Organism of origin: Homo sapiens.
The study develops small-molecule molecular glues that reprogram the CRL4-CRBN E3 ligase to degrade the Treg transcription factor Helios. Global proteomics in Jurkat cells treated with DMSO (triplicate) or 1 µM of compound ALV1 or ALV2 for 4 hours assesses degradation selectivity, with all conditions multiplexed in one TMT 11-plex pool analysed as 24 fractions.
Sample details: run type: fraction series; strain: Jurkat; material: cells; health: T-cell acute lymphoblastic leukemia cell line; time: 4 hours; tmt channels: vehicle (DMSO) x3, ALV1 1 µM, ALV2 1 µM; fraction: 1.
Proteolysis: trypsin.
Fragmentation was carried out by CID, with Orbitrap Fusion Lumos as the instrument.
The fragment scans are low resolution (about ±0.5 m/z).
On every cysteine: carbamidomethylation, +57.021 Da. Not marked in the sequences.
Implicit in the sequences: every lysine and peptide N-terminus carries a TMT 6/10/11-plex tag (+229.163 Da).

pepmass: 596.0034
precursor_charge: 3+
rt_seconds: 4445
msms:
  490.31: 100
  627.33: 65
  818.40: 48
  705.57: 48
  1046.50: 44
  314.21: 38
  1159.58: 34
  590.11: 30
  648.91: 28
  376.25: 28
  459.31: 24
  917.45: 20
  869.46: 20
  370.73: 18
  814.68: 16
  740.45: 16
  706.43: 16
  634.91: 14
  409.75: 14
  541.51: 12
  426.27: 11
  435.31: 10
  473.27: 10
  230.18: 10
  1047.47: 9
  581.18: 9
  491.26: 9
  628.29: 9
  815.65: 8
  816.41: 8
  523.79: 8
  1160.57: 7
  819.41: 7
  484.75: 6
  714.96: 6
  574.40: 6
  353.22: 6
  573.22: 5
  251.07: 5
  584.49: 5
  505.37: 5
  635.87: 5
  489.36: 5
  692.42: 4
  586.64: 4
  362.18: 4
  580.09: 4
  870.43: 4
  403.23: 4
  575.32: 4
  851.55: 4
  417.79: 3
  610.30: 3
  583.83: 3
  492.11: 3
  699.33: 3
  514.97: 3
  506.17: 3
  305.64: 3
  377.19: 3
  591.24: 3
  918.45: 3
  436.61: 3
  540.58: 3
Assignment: TMENLVELHNK [0.99]
Molecular formula: C72[13C]8H134N18[15N]2O23S; Matched intensity: 76%; Bond coverage: 7 of 10; Source protein: Tubby-related protein 3 (TULP3, O75386); Taxon: Homo sapiens
Peak annotations:
y3 2+ 314.21
y4 2+ 370.73
y1 376.25
y1 isotope 377.19
b5 2+ 409.75
y5-H2O 2+ 426.27
y5 2+ 435.31
b6 2+ 459.31
y2-NH3 473.27
y6 2+ 484.75
y2 490.31
y2 isotope 491.26
b7 2+ 523.79
y7 2+ 541.51
b3-H2O 573.22
y3-NH3 610.30
y3 627.33
y3 isotope 628.29
b9 2+ 648.91
b10 2+ 705.57
y4 740.45
b5 818.40
b5 isotope 819.41
y5 869.46
y5 isotope 870.43
b6 917.45
b6 isotope 918.45
b7 1046.50
b7 isotope 1047.47
b8 1159.58
b8 isotope 1160.57